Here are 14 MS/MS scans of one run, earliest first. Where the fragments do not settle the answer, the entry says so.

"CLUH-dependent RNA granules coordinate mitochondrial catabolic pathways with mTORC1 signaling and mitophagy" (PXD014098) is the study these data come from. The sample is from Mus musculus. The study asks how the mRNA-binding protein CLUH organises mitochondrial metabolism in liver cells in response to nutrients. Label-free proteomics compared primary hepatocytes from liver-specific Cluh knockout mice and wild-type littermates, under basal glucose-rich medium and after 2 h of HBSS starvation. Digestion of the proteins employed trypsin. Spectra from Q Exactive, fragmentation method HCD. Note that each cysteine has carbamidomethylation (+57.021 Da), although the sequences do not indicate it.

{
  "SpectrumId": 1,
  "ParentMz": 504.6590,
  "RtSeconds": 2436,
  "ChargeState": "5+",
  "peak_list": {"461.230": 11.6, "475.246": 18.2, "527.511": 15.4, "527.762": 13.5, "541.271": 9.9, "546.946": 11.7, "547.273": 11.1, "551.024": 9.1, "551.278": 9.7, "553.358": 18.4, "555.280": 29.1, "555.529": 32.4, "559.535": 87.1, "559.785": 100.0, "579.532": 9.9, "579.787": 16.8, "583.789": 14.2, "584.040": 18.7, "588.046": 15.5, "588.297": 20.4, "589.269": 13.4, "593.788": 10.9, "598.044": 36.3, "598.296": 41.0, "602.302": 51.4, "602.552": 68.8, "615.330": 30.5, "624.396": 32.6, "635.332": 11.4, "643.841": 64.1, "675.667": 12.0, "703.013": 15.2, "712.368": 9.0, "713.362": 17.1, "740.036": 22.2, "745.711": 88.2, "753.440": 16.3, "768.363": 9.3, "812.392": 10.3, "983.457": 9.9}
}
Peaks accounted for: 745.711: y19^3; 643.841: y11^2; 624.396: y5; 615.330: y10^2; 553.358: y4; 475.246: y12^3; 713.362: y18^3; 753.440: y6; 675.667: y17^3; 546.946: y14^3; 635.332: y11-NH3^2; 712.368: y12^2
Interpretation: IGNPLDRDTNHGPQNHEAHLRK
Estimated confidence: 90%
Molecular formula: C105H167N39O34
Matched intensity: 32%
Species: Mus musculus

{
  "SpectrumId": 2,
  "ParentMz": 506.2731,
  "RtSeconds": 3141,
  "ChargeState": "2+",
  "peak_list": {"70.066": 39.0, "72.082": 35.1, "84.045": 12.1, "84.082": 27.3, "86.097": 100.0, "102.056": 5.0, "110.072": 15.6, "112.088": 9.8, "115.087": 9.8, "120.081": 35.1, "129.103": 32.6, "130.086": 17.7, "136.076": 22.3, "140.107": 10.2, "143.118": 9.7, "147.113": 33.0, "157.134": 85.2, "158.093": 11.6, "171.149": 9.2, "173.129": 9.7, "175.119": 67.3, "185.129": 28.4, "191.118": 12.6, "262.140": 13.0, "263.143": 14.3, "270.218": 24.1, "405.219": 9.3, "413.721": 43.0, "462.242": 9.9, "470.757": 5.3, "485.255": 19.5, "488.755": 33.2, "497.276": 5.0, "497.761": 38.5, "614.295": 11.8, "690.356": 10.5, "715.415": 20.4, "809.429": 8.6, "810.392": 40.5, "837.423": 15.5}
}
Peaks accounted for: 86.097: imm. L/I; 157.134: a2; 175.119: y1; 810.392: y6-NH3; 497.761: precursor-NH3^2; 120.081: imm. F; 185.129: b2; 136.076: imm. Y; 485.255: y3; 837.423: b7; 191.118: b4-NH3^2; 84.045: imm. E-H2O; 614.295: y4; 158.093: y1-NH3; 690.356: b6; 462.242: y7-NH3^2; 112.088: imm. R-NH3; 809.429: a7; 470.757: y7^2; 102.056: imm. E; 497.276: precursor-H2O^2
Interpretation: ALGREYFR
Estimated confidence: 99%
Molecular formula: C46H70N14O12
Matched intensity: 58%
Species: Mus musculus

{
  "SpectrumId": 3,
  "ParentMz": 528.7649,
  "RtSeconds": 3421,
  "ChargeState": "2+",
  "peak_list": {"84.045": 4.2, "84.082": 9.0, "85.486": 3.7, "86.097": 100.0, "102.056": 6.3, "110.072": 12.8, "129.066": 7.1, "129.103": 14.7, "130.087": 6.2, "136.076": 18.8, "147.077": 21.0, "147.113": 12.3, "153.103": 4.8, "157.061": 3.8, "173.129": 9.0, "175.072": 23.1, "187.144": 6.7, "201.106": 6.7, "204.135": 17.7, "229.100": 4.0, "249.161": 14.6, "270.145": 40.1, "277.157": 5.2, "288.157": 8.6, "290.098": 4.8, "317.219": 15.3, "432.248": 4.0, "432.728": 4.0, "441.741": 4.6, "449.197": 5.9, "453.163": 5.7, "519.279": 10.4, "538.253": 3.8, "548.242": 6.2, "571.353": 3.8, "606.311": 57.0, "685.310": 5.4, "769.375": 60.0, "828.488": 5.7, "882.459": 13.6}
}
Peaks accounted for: 86.097: imm. L/I; 769.375: y7; 606.311: y6; 270.145: b3-H2O; 175.072: b2; 147.077: a2; 136.076: imm. Y; 204.135: y2; 317.219: y3; 129.103: y1-H2O; 249.161: internal LY-CO; 882.459: y8; 147.113: y1; 519.279: y5; 84.082: imm. K-NH3; 288.157: b3; 130.087: y1-NH3; 453.163: internal YSSD; 277.157: internal LY; 290.098: internal SSD; 432.728: y8-H2O^2; 432.248: y4; 538.253: b5; 157.061: b2-H2O
Interpretation: SSLYSSDIGK
Estimated confidence: 99%
Molecular formula: C45H73N11O18
Matched intensity: 83%
Species: Mus musculus

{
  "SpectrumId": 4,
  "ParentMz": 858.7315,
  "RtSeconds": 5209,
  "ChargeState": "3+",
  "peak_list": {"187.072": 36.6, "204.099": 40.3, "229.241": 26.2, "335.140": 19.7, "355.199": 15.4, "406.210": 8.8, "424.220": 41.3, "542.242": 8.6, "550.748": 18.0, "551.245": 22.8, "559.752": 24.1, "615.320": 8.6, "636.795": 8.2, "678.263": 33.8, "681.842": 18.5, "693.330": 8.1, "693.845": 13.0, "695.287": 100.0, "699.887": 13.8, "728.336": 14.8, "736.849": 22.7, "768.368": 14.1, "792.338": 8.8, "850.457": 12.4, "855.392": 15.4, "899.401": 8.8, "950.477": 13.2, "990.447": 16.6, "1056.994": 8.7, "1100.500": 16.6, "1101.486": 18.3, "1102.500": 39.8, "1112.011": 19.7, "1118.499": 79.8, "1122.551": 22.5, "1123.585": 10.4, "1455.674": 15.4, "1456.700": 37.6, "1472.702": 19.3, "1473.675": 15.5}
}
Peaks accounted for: 695.287: b7; 1118.499: b11; 424.220: internal PPTQ; 204.099: y2; 1102.500: y11; 1456.700: y15; 187.072: y2-NH3; 678.263: b7-NH3; 559.752: b11^2; 551.245: b11-NH3^2; 736.849: b15^2; 335.140: y3; 1112.011: b23-NH3^2; 1472.702: b15; 1101.486: b11-NH3; 550.748: b11-H2O^2; 990.447: b10; 1100.500: b11-H2O; 1455.674: b15-NH3; 355.199: internal PGLS; 728.336: b15-NH3^2; 792.338: b8; 636.795: b13^2; 693.330: b14^2
Interpretation: GTHNGNNPPTQPGLSPNGLNSGQMAN
Estimated confidence: 90%
Molecular formula: C104H164N36O39S
Matched intensity: 76%
Species: Mus musculus

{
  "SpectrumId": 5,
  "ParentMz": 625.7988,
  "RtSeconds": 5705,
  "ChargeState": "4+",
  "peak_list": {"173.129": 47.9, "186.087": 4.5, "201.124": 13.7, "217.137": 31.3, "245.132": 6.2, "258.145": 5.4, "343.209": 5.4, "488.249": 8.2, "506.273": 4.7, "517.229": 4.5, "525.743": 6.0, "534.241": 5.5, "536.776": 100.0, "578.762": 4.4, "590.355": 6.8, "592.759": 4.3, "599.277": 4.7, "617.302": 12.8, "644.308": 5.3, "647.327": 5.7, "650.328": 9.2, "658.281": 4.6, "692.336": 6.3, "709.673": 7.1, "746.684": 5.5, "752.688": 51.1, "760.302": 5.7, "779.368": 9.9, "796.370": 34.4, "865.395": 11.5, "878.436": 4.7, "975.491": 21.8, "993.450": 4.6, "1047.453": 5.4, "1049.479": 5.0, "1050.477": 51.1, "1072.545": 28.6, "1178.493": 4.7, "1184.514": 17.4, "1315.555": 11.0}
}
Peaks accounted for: 536.776: y10^2; 752.688: y20^3; 173.129: internal IS-CO; 796.370: y21^3; 217.137: a2; 1072.545: y10; 975.491: y9; 201.124: internal IS; 779.368: y7; 650.328: y6; 488.249: y9^2; 709.673: y19^3; 692.336: y13^2; 245.132: b2; 343.209: y3; 878.436: y8; 506.273: y4
Interpretation: LMENMRNDISSHPPVEGSYAPR
Estimated confidence: 99%
Molecular formula: C105H166N32O35S2
Matched intensity: 67%
Species: Mus musculus

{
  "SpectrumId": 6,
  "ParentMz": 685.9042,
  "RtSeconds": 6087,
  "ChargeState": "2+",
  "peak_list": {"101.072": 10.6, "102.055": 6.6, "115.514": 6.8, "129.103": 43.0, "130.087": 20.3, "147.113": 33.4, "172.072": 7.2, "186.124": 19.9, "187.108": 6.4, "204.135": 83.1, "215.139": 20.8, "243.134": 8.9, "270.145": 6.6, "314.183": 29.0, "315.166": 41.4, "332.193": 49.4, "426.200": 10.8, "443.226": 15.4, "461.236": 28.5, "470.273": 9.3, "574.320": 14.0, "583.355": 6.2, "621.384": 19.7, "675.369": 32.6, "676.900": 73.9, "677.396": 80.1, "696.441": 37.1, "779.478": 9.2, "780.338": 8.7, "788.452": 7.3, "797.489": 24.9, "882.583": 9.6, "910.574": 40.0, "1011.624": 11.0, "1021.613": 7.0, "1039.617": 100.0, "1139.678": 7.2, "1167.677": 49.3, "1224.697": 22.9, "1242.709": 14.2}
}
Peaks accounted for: 1039.617: b9; 204.135: y2; 677.396: precursor-NH3^2; 676.900: precursor-H2O^2; 332.193: y3; 1167.677: b10; 129.103: y1-H2O; 315.166: y3-NH3; 910.574: b8; 696.441: b6; 147.113: y1; 675.369: y6; 314.183: y3-H2O; 461.236: y4; 797.489: b7; 1224.697: b11; 215.139: a2; 130.087: y1-NH3; 186.124: y2-H2O; 621.384: y11^2; 443.226: y4-H2O; 574.320: y5; 1011.624: a9; 101.072: imm. Q; 882.583: a8; 470.273: b4; 779.478: b7-H2O; 243.134: b2; 788.452: y7; 1139.678: a10; 1021.613: b9-H2O; 102.055: a1; 187.108: y2-NH3; 583.355: b5
Interpretation: EIARLITLEQGK
Estimated confidence: 99%
Molecular formula: C60H107N17O19
Matched intensity: 95%
Species: Mus musculus

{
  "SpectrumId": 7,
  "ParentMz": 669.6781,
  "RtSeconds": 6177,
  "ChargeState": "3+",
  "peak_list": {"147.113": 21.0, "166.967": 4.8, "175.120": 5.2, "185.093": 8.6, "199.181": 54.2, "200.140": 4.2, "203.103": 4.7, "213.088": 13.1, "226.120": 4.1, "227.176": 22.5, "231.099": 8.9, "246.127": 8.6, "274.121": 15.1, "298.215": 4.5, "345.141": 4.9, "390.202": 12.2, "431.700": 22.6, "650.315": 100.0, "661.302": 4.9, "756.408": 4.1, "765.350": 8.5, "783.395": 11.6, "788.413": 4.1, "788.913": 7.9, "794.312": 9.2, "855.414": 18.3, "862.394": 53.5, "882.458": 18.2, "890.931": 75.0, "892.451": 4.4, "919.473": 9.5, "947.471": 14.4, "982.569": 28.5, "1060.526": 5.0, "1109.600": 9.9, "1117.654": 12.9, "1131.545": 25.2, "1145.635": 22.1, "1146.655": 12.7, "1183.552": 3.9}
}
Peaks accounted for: 650.315: y6; 890.931: y17^2; 199.181: a2; 862.394: y8; 982.569: b10; 431.700: y8^2; 227.176: b2; 1145.635: b11; 147.113: y1; 855.414: y16^2; 947.471: y18^2; 213.088: internal PD; 390.202: y4; 185.093: internal PD-CO; 765.350: y7; 298.215: b3
Interpretation: LLAAERAVTGYPDPYGGEK
Estimated confidence: 99%
Molecular formula: C90H139N23O29
Matched intensity: 70%
Species: Mus musculus

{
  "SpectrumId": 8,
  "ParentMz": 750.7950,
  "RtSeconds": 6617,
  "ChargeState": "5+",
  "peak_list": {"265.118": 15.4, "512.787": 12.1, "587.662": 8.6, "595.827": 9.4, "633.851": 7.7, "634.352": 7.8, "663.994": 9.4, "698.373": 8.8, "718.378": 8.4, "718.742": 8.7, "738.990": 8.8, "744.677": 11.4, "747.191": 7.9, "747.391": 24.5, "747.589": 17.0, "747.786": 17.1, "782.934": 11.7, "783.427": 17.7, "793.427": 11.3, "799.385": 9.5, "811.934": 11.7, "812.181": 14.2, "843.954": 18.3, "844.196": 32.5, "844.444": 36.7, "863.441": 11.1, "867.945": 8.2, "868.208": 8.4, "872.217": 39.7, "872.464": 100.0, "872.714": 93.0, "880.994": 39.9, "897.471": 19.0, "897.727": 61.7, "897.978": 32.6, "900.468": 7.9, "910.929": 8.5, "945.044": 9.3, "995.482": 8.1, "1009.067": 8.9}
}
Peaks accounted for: 872.464: y16-NH3^2; 880.994: y16^2; 747.391: precursor-NH3^5; 747.786: precursor-NH3^5 iso2; 747.589: precursor-NH3^5 iso1; 265.118: b2; 512.787: y9^2; 782.934: y14^2; 793.427: y21^3; 663.994: b16^3; 945.044: y17^2; 1009.067: y18^2; 718.742: y19^3; 587.662: y16^3; 995.482: b16^2; 747.191: precursor-H2O^5; 634.352: y11^2 iso1; 633.851: y11^2
Interpretation: YTIENPRHFVDSHHQKPVNAIIEHVRDGSVVR
Estimated confidence: 90%
Molecular formula: C165H257N53O48
Matched intensity: 41%
Species: Mus musculus

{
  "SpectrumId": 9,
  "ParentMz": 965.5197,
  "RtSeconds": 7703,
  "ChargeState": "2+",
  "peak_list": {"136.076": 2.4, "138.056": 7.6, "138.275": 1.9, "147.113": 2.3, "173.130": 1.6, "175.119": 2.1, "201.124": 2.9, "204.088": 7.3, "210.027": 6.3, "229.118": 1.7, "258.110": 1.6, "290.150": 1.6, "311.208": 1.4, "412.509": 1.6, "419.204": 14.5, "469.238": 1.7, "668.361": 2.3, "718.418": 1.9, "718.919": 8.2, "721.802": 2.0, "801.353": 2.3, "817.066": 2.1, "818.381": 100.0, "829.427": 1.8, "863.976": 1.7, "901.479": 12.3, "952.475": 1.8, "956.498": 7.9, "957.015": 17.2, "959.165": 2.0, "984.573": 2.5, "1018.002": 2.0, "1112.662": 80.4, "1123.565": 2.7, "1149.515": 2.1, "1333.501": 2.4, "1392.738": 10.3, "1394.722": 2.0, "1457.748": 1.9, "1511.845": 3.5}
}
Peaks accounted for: 818.381: b7; 1112.662: y10; 957.015: precursor-NH3^2; 419.204: b3; 1511.845: y14; 801.353: b7-NH3; 147.113: y1
Interpretation: RFDGVQDPRILMAINGK
Estimated confidence: 60%
Next best: something unlisted (40%)

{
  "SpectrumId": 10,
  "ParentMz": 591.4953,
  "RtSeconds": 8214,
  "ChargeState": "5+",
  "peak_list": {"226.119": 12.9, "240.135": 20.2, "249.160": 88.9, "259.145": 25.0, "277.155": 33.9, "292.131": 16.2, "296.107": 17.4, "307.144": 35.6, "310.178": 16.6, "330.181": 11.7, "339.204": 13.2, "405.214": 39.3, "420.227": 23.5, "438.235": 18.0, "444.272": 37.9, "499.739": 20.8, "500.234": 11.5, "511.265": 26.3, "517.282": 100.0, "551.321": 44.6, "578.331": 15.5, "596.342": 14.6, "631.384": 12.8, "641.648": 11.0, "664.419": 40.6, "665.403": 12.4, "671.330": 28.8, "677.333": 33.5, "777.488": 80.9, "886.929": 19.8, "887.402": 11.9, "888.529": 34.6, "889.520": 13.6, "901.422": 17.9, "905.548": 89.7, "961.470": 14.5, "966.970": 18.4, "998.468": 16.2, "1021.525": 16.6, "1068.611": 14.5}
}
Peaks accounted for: 517.282: y4; 307.144: y2; 677.333: b17^3; 671.330: b11-H2O^2; 511.265: y8^2; 259.145: y4^2; 420.227: y3; 240.135: b2-H2O; 966.970: b16^2; 1021.525: y8; 578.331: b5-H2O; 596.342: b5; 961.470: y16^2; 339.204: internal PQI
Interpretation: EKPQIICYPETGHHIEPPYFPLCK
Estimated confidence: 90%
Molecular formula: C136H201N33O37S2
Matched intensity: 34%
Further peaks fit a co-eluting peptide: LYQLLIQYK (2+, m/z 591.35): 277.155: b2; 310.178: y2; 405.214: b3; 438.235: y3; 551.321: y4; 631.384: b5; 777.488: y6; 905.548: y7; 1068.611: y8

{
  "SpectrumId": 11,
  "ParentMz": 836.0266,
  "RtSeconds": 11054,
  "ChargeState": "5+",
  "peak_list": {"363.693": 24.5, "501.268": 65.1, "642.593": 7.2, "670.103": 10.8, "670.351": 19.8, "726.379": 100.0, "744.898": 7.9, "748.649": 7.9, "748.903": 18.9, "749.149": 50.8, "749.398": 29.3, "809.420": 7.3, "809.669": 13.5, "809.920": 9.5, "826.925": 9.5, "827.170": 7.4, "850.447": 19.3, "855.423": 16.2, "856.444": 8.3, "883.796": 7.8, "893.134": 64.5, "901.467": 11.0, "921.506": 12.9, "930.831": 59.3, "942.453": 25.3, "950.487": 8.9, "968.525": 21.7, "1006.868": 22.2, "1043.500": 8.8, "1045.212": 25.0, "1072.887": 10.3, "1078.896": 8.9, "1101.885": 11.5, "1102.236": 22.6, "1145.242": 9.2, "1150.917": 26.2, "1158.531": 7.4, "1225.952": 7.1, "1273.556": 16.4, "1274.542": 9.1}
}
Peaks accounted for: 726.379: y7; 501.268: y5; 893.134: b21^3; 930.831: b22^3; 1150.917: b28^3; 942.453: y9; 1045.212: b25^3; 363.693: y7^2; 1006.868: b24^3; 968.525: b23^3; 850.447: b20^3; 1273.556: y12; 855.423: y8; 1078.896: b26^3; 1043.500: y10; 1158.531: y11; 1225.952: b30^3
Interpretation: VWLYHDGRLLRPRELEQQMQQILDDTSEPQPGEAK
Estimated confidence: 90%
Molecular formula: C182H287N53O58S
Matched intensity: 62%
Species: Mus musculus

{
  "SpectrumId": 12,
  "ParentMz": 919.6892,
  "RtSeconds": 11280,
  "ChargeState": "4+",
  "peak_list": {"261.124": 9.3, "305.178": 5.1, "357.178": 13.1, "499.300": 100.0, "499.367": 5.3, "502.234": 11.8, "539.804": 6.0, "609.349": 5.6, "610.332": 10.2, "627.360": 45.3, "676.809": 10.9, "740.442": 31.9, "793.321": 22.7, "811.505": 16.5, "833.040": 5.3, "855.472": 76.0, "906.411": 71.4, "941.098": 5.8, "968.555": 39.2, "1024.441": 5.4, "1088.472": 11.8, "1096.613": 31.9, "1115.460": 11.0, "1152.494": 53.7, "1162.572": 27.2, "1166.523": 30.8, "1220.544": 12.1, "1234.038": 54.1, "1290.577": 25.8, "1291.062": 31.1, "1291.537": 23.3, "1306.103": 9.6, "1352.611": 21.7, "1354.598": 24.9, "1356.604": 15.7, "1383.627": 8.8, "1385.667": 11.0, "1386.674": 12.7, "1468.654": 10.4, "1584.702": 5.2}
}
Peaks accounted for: 499.300: y5; 855.472: y8; 906.411: b9; 1234.038: b21^2; 1152.494: b20^2; 627.360: y6; 968.555: y9; 740.442: y7; 1096.613: y10; 1166.523: b11; 1162.572: y20^2; 1290.577: b22^2; 1354.598: b23^2; 793.321: b8; 1352.611: b12; 357.178: internal QLD; 1088.472: b19^2; 502.234: b10^2; 1385.667: y23^2; 676.809: b12^2; 1468.654: b25^2; 610.332: y6-NH3; 261.124: internal PY; 539.804: y10-H2O^2; 941.098: b24^3
Interpretation: HGNPNSEGLPYWPVMDHDEQYLQLDIQPAVGR
Estimated confidence: 90%
Molecular formula: C163H239N45O51S
Matched intensity: 81%
Species: Mus musculus

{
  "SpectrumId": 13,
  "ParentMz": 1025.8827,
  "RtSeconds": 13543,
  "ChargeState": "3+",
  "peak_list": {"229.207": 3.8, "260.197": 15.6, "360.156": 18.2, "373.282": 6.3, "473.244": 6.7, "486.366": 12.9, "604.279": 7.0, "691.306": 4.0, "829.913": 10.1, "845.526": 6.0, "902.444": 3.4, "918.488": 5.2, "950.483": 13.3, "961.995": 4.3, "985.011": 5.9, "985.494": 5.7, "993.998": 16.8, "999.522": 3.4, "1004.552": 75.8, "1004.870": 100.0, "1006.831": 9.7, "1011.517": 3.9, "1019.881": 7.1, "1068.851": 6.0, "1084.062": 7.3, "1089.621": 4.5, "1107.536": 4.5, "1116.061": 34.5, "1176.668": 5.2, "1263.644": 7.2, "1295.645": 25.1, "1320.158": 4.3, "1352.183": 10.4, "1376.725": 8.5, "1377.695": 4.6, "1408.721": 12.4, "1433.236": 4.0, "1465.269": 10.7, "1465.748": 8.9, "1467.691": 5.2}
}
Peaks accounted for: 1004.552: precursor-CH4SO^3; 1116.061: b19^2; 1295.645: b22^2; 360.156: internal PFD; 993.998: b17^2; 260.197: y2; 950.483: b16^2; 486.366: y4; 1408.721: b24^2; 1465.269: b25^2; 1352.183: b23^2; 829.913: b14^2; 1019.881: precursor-H2O^3; 604.279: internal PFPFD; 473.244: internal PFDL; 373.282: y3; 985.494: b17-NH3^2; 1176.668: y10
Interpretation: ARNM[+15.9949]EEEVAITRIEQLSPFPFDLLLK
Estimated confidence: 90%
Molecular formula: C138H223N35O42S
Matched intensity: 58%
Species: Mus musculus

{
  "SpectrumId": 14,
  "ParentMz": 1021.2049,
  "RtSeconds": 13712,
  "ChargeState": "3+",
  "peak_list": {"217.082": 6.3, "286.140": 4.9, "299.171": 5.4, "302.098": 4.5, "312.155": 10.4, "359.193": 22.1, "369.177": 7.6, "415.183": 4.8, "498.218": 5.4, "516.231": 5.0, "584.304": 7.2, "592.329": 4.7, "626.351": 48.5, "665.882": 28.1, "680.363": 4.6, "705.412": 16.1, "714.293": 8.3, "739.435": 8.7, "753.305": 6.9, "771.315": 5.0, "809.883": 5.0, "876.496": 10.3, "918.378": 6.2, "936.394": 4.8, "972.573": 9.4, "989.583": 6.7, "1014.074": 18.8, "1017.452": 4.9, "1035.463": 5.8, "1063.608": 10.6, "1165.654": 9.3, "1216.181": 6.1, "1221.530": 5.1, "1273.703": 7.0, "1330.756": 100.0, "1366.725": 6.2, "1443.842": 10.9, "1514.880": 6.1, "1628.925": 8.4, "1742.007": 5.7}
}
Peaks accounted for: 1330.756: y12; 626.351: y6; 665.882: y12^2; 359.193: y3; 1014.074: y19^2; 705.412: internal PMLLHI; 1443.842: y13; 1063.608: y20^2; 312.155: b3-H2O; 876.496: y8; 1165.654: y22^2; 739.435: y7; 1628.925: y15; 714.293: b7-H2O; 369.177: b4-H2O; 1273.703: y24^2; 989.583: y9; 217.082: b2; 918.378: b9-H2O; 1366.725: y26^2; 1216.181: y23^2; 1514.880: y14; 1035.463: b10; 1742.007: y16; 498.218: b5-H2O; 299.171: internal LNA; 1221.530: b12; 771.315: b8-H2O; 516.231: b5; 1017.452: b10-H2O; 286.140: internal VGE; 415.183: internal LGED; 936.394: b9; 592.329: internal PMLLH; 302.098: internal GED
Interpretation: ESLGEDTGFVGEVLNAIPMLLHIPGLPDK
Estimated confidence: 99%
Molecular formula: C138H221N33O43S
Matched intensity: 93%
Species: Mus musculus